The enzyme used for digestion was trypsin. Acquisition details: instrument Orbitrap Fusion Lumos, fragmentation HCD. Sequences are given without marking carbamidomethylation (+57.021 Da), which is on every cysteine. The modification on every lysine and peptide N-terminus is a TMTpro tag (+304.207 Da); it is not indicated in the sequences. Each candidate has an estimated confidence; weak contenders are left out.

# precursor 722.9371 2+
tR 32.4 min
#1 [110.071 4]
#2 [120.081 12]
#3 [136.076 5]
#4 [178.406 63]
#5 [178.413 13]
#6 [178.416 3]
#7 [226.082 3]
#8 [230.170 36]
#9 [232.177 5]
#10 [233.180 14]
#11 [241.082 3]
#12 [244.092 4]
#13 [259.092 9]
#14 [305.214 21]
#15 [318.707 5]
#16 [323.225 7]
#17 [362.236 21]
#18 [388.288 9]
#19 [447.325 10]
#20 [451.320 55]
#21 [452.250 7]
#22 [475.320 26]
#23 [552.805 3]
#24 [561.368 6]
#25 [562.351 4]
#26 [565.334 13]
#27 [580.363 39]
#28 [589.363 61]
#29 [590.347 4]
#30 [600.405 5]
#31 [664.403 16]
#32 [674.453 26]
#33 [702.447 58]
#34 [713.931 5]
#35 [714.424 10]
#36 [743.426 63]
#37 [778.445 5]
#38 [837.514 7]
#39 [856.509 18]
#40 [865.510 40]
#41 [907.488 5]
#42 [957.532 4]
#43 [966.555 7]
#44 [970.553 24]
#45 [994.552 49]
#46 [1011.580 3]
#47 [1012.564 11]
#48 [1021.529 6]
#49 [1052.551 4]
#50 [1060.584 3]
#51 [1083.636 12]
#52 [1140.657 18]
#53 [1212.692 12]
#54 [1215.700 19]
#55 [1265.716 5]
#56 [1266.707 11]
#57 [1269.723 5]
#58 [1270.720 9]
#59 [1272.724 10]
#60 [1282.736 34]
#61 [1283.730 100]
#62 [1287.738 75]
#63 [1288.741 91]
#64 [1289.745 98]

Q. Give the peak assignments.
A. [(451.320, "y1 +K"), (580.363, "y2 +E"), (743.426, "y3 +Y"), (856.509, "y4 +I"), (970.553, "y5 +N"), (1083.636, "y6 +L"), (362.236, "b1 +G"), (475.320, "b2 +L"), (589.363, "b3 +N"), (702.447, "b4 +I"), (865.510, "b5 +Y"), (994.552, "b6 +E"), (562.351, "y2-H2O"), (447.325, "a2"), (561.368, "a3"), (674.453, "a4"), (837.514, "a5"), (966.555, "a6"), (713.931, "prec-H2O++"), (714.424, "prec-NH3++"), (136.076, "Imm-Y"), (305.214, "cleaved tag")]

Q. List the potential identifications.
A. {"GLNIYEK": "very high"}

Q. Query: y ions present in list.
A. y1, y2, y3, y4, y5 and y6.

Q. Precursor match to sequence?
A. We calculate m/z 722.9364, so the error is +1.0 ppm.

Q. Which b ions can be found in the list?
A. b1, b2, b3, b4, b5 and b6.